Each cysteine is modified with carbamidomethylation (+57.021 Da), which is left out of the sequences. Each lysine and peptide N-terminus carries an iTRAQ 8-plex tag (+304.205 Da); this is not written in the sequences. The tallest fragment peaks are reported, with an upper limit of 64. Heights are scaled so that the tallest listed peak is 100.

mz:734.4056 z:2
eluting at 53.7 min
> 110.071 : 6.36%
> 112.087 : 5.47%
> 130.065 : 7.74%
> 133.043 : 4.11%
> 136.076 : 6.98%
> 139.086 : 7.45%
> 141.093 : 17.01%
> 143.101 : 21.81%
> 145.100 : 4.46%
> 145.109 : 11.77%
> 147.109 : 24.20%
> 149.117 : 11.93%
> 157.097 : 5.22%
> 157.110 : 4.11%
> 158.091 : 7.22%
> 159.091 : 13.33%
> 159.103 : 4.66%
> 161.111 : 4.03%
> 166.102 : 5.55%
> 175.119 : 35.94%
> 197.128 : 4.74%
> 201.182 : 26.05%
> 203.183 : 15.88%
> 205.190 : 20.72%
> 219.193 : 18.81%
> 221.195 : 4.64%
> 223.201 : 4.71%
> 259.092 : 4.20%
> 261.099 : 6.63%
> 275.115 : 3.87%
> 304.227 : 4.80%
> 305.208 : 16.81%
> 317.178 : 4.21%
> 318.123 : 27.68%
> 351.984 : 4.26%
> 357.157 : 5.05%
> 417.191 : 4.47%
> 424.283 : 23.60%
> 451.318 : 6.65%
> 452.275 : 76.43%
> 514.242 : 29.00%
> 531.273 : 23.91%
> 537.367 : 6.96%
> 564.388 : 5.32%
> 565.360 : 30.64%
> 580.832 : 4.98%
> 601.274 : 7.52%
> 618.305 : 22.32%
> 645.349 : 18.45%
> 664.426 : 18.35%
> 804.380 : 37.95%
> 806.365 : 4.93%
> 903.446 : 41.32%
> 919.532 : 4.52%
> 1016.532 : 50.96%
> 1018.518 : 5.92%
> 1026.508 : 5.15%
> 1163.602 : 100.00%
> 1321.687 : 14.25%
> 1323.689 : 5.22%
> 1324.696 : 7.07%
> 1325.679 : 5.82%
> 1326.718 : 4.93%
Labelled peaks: {"y1 +R": 175.119, "y4 +PVC": 531.273, "y5 +S": 618.305, "y6 +W": 804.380, "y7 +V": 903.446, "y8 +I": 1016.532, "b1 +F": 452.275, "b2 +I": 565.360, "b3 +V": 664.426, "y1-NH3": 158.091, "y2-NH3": 318.123, "y3-NH3": 417.191, "y4-NH3": 514.242, "y5-NH3": 601.274, "b5-H2O": 919.532, "a1": 424.283, "a2": 537.367, "internal PV": 197.128, "internal PVC": 357.157, "imm(R-NH3)": 112.087, "imm(C(cam))": 133.043, "imm(W)": 159.091}
Candidate: FIVWSPVCR (very strong)
Molecular formula: C62[13C]7H106N17[15N]O15S
Mass error: -3.0 ppm
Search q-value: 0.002
Source protein: Glutathione peroxidase 1 (A0A1X8VCH5)
Protein positions: 69-77
Observed mass: 1466.797 Da
Order taken from the database: P6-C8

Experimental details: Digestion of the proteins employed trypsin. Mass spectrometer used: Q Exactive.